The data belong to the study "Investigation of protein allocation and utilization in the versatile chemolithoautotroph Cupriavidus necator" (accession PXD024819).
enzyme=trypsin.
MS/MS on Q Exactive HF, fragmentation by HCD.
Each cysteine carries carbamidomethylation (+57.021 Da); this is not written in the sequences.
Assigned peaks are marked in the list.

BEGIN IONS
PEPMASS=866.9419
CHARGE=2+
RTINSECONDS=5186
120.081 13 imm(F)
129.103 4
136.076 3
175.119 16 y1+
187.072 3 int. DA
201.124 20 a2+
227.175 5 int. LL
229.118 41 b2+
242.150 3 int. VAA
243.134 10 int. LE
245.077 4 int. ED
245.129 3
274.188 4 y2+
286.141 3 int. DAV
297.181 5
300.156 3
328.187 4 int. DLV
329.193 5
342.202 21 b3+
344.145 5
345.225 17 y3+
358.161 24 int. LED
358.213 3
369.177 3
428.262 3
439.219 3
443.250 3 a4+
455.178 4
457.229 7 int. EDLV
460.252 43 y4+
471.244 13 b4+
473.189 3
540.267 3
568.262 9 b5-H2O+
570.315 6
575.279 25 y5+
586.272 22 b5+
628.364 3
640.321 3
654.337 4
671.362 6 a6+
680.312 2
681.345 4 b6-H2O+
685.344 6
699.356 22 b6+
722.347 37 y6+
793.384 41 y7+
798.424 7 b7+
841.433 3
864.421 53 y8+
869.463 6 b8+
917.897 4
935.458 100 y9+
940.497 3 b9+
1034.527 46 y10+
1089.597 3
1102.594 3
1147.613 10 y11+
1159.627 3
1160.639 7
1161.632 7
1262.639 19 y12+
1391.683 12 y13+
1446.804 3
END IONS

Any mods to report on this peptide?
Yes, it carries deamidation on N12.

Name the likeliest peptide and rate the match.
DLLEDLVAAAFN[Deamidated]DAVR
Probability: 0.99

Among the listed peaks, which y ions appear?
y1, y2, y3, y4, y5, y6, y7, y8, y9, y10, y11, y12 and y13.

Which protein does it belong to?
Multifunctional fusion protein (cR, Q0K938), residues 68 to 83 (other genes whose proteins hold it: 1).

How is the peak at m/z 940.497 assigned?
The signal at m/z 940.497 is annotated b9+: the first 9 residues (DLLEDLVAA), charge 1+.